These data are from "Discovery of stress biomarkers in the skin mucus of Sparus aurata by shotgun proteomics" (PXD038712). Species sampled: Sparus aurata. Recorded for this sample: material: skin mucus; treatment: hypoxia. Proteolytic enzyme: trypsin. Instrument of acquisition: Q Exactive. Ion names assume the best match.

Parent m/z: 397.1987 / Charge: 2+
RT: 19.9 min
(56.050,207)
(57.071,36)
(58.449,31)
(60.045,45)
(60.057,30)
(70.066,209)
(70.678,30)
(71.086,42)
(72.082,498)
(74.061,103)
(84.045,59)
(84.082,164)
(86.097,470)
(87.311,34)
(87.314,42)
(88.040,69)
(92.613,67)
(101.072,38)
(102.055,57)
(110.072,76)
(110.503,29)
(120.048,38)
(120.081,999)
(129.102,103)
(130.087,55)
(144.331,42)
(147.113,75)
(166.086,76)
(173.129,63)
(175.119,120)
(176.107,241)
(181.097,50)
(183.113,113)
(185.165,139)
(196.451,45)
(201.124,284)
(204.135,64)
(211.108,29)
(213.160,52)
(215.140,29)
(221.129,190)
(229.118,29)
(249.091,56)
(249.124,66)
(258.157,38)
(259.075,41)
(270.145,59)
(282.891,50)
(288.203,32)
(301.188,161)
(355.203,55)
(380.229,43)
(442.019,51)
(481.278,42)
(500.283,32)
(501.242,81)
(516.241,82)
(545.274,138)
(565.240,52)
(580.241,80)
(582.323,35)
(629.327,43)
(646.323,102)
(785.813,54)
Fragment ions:
* 147.113 = y1
* 204.135 = y2
* 301.188 = y3
* 545.274 = y5
* 646.323 = y6
* 249.124 = b2
* 129.102 = y1-H2O
* 130.087 = y1-NH3
* 380.229 = y4-H2O
* 481.278 = y5-CH4SO
* 582.323 = y6-CH4SO
* 221.129 = a2
* 70.066 = immonium P
* 74.061 = immonium T
* 84.082 = immonium K-NH3
* 120.081 = immonium F
Likeliest peptide: FTM(ox)PPGK
Probability: 99%
Chemical formula: C36H56N8O10S; Error: -1.5 ppm; Source protein: Calpain 9 (CAPN9, A0A671TLG5); Protein positions: 454-460; Species: Sparus aurata; Precursor neutral mass: 792.383 Da; Residues the ladder does not order: M3-P4